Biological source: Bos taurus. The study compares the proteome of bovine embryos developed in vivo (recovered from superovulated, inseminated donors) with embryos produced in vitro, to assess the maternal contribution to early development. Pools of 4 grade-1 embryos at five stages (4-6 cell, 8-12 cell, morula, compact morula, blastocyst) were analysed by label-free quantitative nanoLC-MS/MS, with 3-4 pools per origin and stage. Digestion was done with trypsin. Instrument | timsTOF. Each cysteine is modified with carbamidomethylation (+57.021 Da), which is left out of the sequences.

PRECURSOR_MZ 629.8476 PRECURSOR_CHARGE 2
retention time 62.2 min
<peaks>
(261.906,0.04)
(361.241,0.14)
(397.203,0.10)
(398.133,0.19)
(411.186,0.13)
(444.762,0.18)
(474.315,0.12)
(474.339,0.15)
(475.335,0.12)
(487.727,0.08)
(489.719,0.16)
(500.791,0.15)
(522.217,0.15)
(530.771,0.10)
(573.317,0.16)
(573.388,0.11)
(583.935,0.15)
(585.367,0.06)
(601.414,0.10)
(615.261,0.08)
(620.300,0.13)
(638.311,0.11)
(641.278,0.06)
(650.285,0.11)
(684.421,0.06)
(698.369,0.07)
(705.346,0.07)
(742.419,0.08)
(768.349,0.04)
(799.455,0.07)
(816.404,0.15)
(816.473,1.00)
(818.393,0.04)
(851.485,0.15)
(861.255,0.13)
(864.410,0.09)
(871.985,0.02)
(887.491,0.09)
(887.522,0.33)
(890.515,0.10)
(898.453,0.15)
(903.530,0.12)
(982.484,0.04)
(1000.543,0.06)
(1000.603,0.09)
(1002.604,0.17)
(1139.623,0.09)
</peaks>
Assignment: EELADQVLTLK
Match confidence: 99%
Competing matches: none found
Modified residues: none
Elemental formula: C55H95N13O20
Precursor mass error: -0.8 ppm
Bond coverage: 5 of 10
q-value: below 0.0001
Annotation: 361.241 -> y3; 573.388 -> y5; 684.421 -> y6-17; 768.349 -> b7-17; 799.455 -> y7-17; 816.473 -> y7; 887.522 -> y8; 898.453 -> b8; 982.484 -> b9-17; 1000.603 -> y9